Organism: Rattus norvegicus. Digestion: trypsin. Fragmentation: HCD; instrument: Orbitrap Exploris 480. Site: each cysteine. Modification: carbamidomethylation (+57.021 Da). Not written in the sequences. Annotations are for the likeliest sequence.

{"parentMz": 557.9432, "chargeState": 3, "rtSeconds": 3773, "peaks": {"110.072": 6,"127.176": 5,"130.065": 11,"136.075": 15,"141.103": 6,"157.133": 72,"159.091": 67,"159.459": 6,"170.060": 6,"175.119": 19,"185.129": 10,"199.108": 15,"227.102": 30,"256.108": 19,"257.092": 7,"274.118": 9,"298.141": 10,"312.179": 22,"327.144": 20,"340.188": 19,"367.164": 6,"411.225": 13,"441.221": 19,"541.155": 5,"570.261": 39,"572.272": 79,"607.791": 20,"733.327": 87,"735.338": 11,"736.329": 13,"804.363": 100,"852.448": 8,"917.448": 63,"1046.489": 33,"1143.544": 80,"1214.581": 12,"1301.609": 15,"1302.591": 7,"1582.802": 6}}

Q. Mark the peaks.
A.
175.119	y1
312.179	y2
441.221	y3
570.261	y4
733.327	y5
367.164	y5++
804.363	y6
917.448	y7
1046.489	y8
1143.544	y9
572.272	y9++
1214.581	y10
607.791	y10++
1301.609	y11
185.129	b2
735.338	y12-H2O++
157.133	a2
199.108	internal-PE-CO
227.102	internal-PE
256.108	internal-WS-H2O
274.118	internal-WS
298.141	internal-APE
340.188	internal-PEL
411.225	internal-APEL
110.072	H immonium
136.075	Y immonium
159.091	W immonium

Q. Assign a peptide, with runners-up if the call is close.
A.
1. AIWSAPELAYEEHR | 99%

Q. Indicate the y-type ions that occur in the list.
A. y1, y2, y3, y4, y5, y6, y7, y8, y9, y10 and y11.

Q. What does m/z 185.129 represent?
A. Peak at m/z 185.129, assigned b2: the first 2 residues (AI), charge 1+.